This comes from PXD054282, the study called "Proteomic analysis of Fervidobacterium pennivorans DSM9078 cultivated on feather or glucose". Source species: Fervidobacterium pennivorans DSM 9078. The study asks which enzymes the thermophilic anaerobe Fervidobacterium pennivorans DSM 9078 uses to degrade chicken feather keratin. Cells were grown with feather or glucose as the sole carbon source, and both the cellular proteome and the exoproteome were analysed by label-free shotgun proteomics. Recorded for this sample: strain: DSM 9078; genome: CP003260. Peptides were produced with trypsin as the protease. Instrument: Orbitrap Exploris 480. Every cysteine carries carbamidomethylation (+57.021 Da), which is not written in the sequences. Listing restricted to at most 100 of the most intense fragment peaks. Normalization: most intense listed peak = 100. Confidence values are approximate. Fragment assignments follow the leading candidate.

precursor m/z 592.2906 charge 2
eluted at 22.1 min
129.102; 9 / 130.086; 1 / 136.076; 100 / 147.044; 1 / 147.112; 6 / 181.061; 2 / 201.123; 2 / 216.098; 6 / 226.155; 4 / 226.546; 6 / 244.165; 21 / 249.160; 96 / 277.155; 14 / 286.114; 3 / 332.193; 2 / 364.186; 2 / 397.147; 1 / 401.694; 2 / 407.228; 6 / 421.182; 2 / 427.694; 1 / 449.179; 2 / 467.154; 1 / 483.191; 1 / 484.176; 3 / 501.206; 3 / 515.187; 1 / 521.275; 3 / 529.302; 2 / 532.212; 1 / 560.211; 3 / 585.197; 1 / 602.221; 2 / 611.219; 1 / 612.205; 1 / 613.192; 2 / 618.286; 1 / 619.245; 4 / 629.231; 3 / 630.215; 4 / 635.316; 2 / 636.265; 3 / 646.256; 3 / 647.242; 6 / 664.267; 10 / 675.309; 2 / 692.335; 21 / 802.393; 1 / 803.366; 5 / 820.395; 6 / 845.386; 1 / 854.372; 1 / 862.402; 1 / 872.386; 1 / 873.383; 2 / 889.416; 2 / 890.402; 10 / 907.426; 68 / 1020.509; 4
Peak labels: 147.11: y1 | 244.17: y2 | 407.23: y3 | 521.28: y4 | 635.32: y5 | 692.34: y6 | 820.40: y7 | 907.43: y8 | 1020.51: y9 | 277.16: b2 | 364.19: b3 | 129.10: y1-H2O | 130.09: y1-NH3 | 226.16: y2-H2O | 618.29: y5-NH3 | 675.31: y6-NH3 | 803.37: y7-NH3 | 889.42: y8-H2O | 890.40: y8-NH3 | 249.16: a2 | 201.12: int(IS) | 216.10: int(SQ) | 286.11: int(GNN) | 449.18: int(GNNY) | 136.08: Imm-Y
Top candidate: YISQGNNYPK
Posterior probability: 99%
Modifications: none
Explained intensity: 83%
Bonds covered: 9 of 9
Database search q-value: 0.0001
Source protein: C-terminal processing peptidase (Ferpe_1946, H9UEQ2)
Protein positions: 275-284
Taxon: Fervidobacterium pennivorans
Measured neutral mass: 1182.567 Da